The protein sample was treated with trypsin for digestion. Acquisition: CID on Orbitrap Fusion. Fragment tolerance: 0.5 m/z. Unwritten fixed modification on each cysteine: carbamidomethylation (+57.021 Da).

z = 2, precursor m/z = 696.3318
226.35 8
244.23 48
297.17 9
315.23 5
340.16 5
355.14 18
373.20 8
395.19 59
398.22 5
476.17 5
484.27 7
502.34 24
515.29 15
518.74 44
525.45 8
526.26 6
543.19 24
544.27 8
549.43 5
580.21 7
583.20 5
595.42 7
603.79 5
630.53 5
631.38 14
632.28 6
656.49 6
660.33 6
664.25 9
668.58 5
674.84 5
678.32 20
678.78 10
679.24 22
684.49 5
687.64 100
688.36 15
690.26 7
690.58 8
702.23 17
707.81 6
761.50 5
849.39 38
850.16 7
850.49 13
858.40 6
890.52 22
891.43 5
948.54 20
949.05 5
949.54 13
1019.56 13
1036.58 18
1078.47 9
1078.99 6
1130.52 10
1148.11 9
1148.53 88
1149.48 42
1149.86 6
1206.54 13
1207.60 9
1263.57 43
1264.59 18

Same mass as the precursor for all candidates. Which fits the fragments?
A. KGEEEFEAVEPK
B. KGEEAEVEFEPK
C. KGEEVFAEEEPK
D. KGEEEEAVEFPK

C: KGEEVFAEEEPK.

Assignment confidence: almost certain
Peak assignments:
244.23: y2
373.20: y3
502.34: y4
631.38: y5
702.23: y6
849.39: y7
948.54: y8
1206.54: y10
603.79: y10 2+
1263.57: y11
315.23: b3
543.19: b5
690.58: b6
761.50: b7
890.52: b8
1019.56: b9
1148.53: b10
355.14: y3-H2O
484.27: y4-H2O
684.49: y6-H2O
297.17: b3-H2O
525.45: b5-H2O
1130.52: b10-H2O
515.29: a5
687.64: prec-H2O 2+
544.27: b5 isotope
632.28: y5 isotope
891.43: b8 isotope
1149.48: b10 isotope
1207.60: y10 isotope
1264.59: y11 isotope